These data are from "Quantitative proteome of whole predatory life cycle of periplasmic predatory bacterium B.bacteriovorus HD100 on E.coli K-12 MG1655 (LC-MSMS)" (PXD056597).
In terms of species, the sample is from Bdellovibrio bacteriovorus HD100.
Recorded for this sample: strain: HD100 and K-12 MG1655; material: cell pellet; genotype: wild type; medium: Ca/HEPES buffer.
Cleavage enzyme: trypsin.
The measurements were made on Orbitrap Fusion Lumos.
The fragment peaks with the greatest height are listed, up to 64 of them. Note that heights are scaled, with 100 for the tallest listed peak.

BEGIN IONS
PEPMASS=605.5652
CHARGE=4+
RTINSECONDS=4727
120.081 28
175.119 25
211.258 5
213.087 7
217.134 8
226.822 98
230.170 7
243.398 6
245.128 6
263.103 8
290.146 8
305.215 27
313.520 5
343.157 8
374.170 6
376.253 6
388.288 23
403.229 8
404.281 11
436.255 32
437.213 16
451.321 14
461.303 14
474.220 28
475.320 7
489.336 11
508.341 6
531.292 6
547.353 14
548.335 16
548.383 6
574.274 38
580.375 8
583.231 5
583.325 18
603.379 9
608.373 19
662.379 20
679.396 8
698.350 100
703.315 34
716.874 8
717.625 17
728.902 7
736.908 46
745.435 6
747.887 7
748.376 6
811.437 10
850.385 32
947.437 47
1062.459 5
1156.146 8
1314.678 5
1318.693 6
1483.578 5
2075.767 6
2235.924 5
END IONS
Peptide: (tmtpro)-MFDINK(tmtpro)DPFEHFDR (prob. 0.99)
Monoisotopic mass: 2418.2287 Da
Precursor error: +1.2 ppm
Bond coverage: 13 of 13
Residues whose order the peaks leave open: none
Fragment annotation: 120.081 is F immonium, 175.119 is y1, 213.087 is DP internal, 217.134 is PF-CO internal, 245.128 is PF internal, 263.103 is FD internal, 290.146 is y2, 305.215 is intact tag, 343.157 is y5-H2O^2, 374.170 is PFE internal, 436.255 is b1, 437.213 is y3, 474.220 is y7^2, 547.353 is NK(tmtpro) internal, 548.335 is K(tmtpro)D internal, 574.274 is y4, 583.325 is b2, 662.379 is NK(tmtpro)D internal, 679.396 is b6^2, 698.350 is b3, 703.315 is y5, 736.908 is b7^2, 747.887 is y9^2, 811.437 is b4, 850.385 is y6, 947.437 is y7, 1062.459 is y8